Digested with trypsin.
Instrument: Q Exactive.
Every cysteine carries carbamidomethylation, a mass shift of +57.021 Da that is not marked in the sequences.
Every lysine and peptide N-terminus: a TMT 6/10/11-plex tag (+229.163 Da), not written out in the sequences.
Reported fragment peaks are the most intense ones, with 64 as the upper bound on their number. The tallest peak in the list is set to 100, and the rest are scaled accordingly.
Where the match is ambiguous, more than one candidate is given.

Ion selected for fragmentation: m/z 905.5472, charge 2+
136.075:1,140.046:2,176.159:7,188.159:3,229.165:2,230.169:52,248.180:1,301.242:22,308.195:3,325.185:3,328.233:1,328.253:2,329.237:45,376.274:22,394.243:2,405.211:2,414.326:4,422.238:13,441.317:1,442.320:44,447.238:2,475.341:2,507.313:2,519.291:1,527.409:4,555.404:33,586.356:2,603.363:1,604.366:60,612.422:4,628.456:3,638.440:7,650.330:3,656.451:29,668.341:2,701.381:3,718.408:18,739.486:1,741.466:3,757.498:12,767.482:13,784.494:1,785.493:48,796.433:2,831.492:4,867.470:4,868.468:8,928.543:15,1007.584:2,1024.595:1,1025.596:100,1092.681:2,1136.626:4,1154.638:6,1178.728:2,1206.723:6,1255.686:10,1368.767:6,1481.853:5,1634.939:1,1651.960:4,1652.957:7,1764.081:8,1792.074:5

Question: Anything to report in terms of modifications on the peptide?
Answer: No, nothing to report.

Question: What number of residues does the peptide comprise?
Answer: The peptide has 12 residues.

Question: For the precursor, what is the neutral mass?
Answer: 1809.080 Da, the result of (m/z minus 1.00728) times 2.

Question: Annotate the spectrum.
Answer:
376.27	y1 +K
507.31	y2 +M
604.37	y3 +P
718.41	y4 +N
831.49	y5 +L
928.54	y6 +P
1025.60	y7 +P
1154.64	y8 +E
1255.69	y9 +T
1368.77	y10 +L
1481.85	y11 +L
329.24	b1 +V
442.32	b2 +L
555.40	b3 +L
656.45	b4 +T
785.49	b5 +E
1092.68	b8 +PPL
1206.72	b9 +N
586.36	y3-H2O
701.38	y4-NH3
1136.63	y8-H2O
638.44	b4-H2O
767.48	b5-H2O
301.24	a1
414.33	a2
527.41	a3
628.46	a4
757.50	a5
1178.73	a9
308.20	int PPL
325.19	int PLN
422.24	int PPLN
519.29	int PPLNP
650.33	int PPLNPM
230.17	tag ion

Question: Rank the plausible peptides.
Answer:
1. VLLTEPPLNPMK (0.99)

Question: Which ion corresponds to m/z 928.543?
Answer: The identity of the m/z 928.543 peak is y6: the last 6 residues (PLNPMK), charge 1+.

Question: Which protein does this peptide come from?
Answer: Uncharacterized protein (NEMVEDRAFT_v1g186733, A7S7W1), residues 107 to 118.